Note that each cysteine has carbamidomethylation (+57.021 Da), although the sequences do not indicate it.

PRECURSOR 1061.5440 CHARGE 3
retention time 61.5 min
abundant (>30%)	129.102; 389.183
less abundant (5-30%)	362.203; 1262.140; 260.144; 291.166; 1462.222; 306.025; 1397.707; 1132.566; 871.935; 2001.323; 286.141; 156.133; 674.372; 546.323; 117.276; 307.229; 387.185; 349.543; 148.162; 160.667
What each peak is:
m/z 291.166: y3
m/z 362.203: y4
m/z 546.323: y6
m/z 674.372: y7
m/z 1262.140: y23++
m/z 1397.707: y26++
m/z 1462.222: y27++
m/z 260.144: b2
m/z 389.183: b3
m/z 129.102: y1-H2O
Putative IDs:
1. MKETAVFINISRGDVVNQDDLYQALASGK (high)
Formula: C138H224N38O46S | Calculated monoisotopic mass: 3181.6078 Da | Precursor mass error: +0.8 ppm | Explained intensity: 71% | Bond coverage: 7 of 28 | Protein's organism: Homo sapiens | Neutral mass: 3181.610 Da

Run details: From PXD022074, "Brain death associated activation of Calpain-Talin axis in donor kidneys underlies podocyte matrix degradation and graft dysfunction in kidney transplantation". Taxon: Homo sapiens. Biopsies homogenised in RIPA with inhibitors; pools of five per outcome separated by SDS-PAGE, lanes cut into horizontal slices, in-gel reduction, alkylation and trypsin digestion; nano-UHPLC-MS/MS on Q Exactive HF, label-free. The sample: run type: fraction series; material: kidney cortex biopsy, pooled; fraction: gel slice 16. Enzyme used for proteolysis: trypsin. The peptides were measured on Q Exactive HF.